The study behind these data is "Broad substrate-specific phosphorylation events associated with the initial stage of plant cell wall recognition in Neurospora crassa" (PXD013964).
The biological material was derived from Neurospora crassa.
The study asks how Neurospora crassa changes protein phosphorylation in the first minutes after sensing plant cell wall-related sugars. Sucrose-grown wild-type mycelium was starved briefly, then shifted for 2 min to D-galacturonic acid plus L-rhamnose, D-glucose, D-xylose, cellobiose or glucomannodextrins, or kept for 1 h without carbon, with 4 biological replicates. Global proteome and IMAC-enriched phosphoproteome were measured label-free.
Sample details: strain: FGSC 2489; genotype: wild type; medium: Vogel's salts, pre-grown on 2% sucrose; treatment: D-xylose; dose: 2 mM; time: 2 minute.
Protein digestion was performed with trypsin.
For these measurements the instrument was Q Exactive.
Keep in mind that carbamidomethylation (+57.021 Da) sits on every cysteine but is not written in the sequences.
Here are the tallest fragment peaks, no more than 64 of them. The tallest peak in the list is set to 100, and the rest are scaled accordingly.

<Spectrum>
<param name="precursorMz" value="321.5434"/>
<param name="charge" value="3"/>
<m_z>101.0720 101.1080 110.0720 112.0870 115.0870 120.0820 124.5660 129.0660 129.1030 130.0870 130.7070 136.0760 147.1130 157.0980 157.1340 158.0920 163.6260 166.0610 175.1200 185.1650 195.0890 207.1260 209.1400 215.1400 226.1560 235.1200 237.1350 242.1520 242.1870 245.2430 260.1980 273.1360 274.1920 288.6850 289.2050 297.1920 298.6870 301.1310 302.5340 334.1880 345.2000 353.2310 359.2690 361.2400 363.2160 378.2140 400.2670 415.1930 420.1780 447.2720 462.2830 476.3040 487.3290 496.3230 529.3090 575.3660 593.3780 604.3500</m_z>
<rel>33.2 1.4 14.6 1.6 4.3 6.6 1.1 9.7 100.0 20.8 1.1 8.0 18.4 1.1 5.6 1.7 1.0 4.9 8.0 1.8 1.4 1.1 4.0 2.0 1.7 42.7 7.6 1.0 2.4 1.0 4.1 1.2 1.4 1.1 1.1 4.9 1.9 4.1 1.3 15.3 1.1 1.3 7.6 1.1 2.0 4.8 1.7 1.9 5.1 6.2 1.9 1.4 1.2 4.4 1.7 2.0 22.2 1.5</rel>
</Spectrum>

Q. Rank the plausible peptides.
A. GALKPHVIK (99%)

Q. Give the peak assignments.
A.
y(1)-18	129.10
a(2)	101.07
y(5)	593.38
y(1)-17	130.09
y(1)	147.11
internal-PHV	334.19
H immonium	110.07
b(2)	129.07
y(3)	359.27
internal-PHVI	447.27
y(5)^2	297.19
y(4)	496.32
y(2)	260.20
y(2)-18	242.19
internal-KPH	363.22
internal-KPHV	462.28
b(6)	604.35
K immonium	101.11
y(8)^3	302.53
y(6)^2	361.24
b(3)	242.15